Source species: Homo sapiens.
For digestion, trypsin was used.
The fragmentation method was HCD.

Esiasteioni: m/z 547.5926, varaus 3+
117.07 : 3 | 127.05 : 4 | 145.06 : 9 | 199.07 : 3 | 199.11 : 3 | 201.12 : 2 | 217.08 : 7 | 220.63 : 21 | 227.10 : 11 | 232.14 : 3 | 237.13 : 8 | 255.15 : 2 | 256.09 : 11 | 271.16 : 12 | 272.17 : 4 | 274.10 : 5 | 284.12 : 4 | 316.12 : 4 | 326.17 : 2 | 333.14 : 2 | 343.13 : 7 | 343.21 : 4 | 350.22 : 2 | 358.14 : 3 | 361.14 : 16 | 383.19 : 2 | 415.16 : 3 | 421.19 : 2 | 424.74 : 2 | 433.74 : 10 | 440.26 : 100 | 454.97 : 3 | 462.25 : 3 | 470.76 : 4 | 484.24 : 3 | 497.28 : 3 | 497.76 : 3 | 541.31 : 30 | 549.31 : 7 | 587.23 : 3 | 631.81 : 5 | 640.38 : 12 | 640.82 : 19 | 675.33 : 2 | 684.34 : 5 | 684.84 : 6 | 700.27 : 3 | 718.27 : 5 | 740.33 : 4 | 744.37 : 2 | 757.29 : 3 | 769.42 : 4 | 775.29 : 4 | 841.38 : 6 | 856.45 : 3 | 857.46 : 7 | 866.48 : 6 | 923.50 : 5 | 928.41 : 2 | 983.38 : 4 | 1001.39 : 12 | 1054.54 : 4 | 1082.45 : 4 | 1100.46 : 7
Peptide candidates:
  GSESPEMGPEVTPAPR	0.99
Mods: none
Chemical formula: C68H109N19O26S
Measured neutral mass: 1639.756 Da
Peak annotations: a2 117.07 | b2-H2O 127.05 | b2 145.06 | int SE-H2O 199.07 | int TP 199.11 | int VT 201.12 | int SE 217.08 | y4^2+ 220.63 | int PE 227.10 | y2-NH3 255.15 | b3-H2O 256.09 | y5^2+ 271.16 | y2 272.17 | b3 274.10 | int GPE 284.12 | int PEV 326.17 | a4 333.14 | b4-H2O 343.13 | y3 343.21 | int PEM 358.14 | b4 361.14 | int GPEV 383.19 | int PEMG 415.16 | y8-H2O^2+ 424.74 | y8^2+ 433.74 | y4 440.26 | y9^2+ 462.25 | y5 541.31 | b6 587.23 | y12-H2O^2+ 631.81 | y6 640.38 | y12^2+ 640.82 | y13-H2O^2+ 675.33 | y13^2+ 684.34 | y13^2+ isotope 684.84 | b7-H2O 700.27 | b7 718.27 | b8-H2O 757.29 | y7 769.42 | b8 775.29 | y8 866.48 | y9 923.50 | b10-H2O 983.38 | b10 1001.39 | y10 1054.54 | b11-H2O 1082.45 | b11 1100.46